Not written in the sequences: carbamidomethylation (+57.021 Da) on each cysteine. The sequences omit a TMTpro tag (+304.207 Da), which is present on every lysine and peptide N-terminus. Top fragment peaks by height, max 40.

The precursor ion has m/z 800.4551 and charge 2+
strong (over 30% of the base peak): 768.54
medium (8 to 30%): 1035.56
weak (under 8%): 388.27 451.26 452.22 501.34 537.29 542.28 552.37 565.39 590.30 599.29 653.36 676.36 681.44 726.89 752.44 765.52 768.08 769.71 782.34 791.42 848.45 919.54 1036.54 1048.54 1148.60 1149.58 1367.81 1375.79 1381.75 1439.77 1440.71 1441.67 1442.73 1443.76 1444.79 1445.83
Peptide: M[Oxidation]LPWAETK 99%
Modifications: oxidation on M1
Theoretical neutral mass: 1598.8987 Da
Mass error: -1.9 ppm
Intensity explained: 25%
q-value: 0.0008
From protein: cAMP-binding proteins-catabolite gene activator and regulatory subunit of cAMP-dependent protein kinase (KY5_0683, A0A291Q1T7)
Precursor neutral mass: 1598.896 Da
What each peak is: {"451.26": "y1", "452.22": "b1", "537.29": "a2", "552.37": "y2", "565.39": "b2", "681.44": "y3", "791.42": "precursor-H2O++", "848.45": "b4", "919.54": "b5", "1035.56": "y6", "1036.54": "y6 iso1", "1048.54": "b6", "1148.60": "y7", "1149.58": "b7"}

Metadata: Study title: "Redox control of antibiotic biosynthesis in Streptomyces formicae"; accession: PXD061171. The sample originates from Streptomyces formicae. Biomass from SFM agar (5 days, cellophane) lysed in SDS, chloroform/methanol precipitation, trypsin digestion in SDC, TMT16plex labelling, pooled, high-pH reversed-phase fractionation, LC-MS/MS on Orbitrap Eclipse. Sample conditions: material: whole-cell biomass; medium: SFM agar; time: 5 days growth. Proteolysis: trypsin. Mass spectrometer: Orbitrap Eclipse. Fragmentation method: CID. Low-resolution MS/MS; allow 0.5 m/z on fragment masses.